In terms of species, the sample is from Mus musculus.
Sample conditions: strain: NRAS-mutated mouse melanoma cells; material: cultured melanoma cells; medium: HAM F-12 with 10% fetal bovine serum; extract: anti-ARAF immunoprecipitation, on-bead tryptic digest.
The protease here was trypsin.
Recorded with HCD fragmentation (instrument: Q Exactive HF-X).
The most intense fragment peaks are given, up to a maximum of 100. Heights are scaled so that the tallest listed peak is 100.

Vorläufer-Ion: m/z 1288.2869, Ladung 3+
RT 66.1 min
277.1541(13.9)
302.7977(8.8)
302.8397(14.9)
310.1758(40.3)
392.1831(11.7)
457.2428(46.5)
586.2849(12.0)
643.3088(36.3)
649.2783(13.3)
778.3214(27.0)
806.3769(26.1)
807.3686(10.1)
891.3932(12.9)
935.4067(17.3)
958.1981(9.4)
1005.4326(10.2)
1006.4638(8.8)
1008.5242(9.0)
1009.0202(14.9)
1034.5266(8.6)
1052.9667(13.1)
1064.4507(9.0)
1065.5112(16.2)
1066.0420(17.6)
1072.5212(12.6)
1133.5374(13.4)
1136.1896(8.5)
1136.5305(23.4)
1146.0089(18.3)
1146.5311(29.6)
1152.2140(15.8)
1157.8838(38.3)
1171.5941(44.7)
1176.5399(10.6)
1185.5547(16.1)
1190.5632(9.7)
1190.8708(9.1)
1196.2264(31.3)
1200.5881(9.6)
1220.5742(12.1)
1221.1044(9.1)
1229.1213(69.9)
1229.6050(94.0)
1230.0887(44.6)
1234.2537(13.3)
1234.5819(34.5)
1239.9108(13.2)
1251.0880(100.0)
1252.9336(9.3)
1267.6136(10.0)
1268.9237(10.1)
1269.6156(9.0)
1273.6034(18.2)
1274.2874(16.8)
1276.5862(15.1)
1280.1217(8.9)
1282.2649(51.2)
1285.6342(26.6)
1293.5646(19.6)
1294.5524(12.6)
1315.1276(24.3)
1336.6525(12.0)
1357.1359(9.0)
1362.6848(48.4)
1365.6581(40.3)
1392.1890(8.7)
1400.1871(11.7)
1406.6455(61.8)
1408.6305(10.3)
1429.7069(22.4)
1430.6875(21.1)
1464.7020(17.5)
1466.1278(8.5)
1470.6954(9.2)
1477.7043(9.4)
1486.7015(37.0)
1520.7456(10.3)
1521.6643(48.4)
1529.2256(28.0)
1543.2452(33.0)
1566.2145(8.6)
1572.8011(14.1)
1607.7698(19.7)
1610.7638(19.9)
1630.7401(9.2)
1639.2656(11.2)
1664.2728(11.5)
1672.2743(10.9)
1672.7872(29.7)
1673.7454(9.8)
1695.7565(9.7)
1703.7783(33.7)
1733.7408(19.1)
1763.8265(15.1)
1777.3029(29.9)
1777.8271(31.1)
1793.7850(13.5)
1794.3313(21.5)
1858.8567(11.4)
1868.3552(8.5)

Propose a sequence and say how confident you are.
YIDQEELNKTKPIWTRNPDDITQEEYGEFYK - near certain, 99%

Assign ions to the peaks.
b2 277.1541, y2 310.1758, b3 392.1831, y3 457.2428, y4 586.2849, y5 643.3088, b5 649.2783, b6 778.3214, y6 806.3769, b7 891.3932, y7 935.4067, b8 1005.4326, b16++ 1008.5242, b16++ isotope 1009.0202, y17++ 1052.9667, y8 1064.4507, b9 1133.5374, y18++ 1146.0089, y28+++ 1157.8838, b19++ 1171.5941, y29+++ 1196.2264, b20-NH3++ 1220.5742, b20++ 1229.1213, b10 1234.5819, y20++ 1251.0880, p-H2O+++ 1282.2649, b21++ 1285.6342, y10 1293.5646, y21++ 1315.1276, y22-NH3++ 1357.1359, b11 1362.6848, y22++ 1365.6581, b23++ 1400.1871, y11 1406.6455, y23++ 1429.7069, b24++ 1464.7020, y24-H2O++ 1477.7043, y24++ 1486.7015, b25-NH3++ 1520.7456, y12 1521.6643, b25++ 1529.2256, y25++ 1543.2452, b13 1572.8011, y26++ 1607.7698, b26++ 1610.7638, b27-NH3++ 1630.7401, b27++ 1639.2656, y27++ 1672.2743, y27++ isotope 1672.7872, b28++ 1703.7783, y14 1733.7408, b29++ 1777.3029, b30++ 1858.8567